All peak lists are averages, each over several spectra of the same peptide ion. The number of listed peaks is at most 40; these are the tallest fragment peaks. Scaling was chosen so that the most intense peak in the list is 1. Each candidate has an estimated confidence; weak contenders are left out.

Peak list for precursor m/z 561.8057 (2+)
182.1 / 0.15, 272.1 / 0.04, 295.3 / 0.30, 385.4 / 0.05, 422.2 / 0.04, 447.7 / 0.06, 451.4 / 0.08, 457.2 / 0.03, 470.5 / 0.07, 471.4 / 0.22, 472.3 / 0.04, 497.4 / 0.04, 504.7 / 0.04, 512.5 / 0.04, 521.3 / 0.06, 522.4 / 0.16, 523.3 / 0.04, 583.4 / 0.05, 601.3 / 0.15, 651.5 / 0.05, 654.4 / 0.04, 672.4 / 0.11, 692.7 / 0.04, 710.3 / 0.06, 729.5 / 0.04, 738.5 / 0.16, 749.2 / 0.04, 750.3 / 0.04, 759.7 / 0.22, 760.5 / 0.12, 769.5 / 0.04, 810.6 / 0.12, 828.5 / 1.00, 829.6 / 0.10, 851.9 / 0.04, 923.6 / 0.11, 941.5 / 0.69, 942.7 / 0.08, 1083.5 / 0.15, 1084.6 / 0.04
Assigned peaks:
182.1,y1 +Y
295.3,y2 +I
451.4,y4 +GV
522.4,y5 +A
651.5,y6 +E
738.5,y7 +S
272.1,b3 +ISA
385.4,b4 +L
601.3,b6 +SE
672.4,b7 +A
729.5,b8 +G
828.5,b9 +V
941.5,b10 +I
583.4,b6-H2O
654.4,b7-H2O
810.6,b9-H2O
923.6,b10-H2O
523.3,y5 isotope
829.6,b9 isotope
942.7,b10 isotope
Match: ISALSEAGVIY
Confidence: confident, 99%
Molecular formula: C51H83N11O17
Share of listed intensity explained: 71%
Residues whose order the peaks leave open: I1-A3

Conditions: organism=Arabidopsis thaliana. The experiment used CID for fragmentation. The fragment scans are low resolution (about ±0.5 m/z).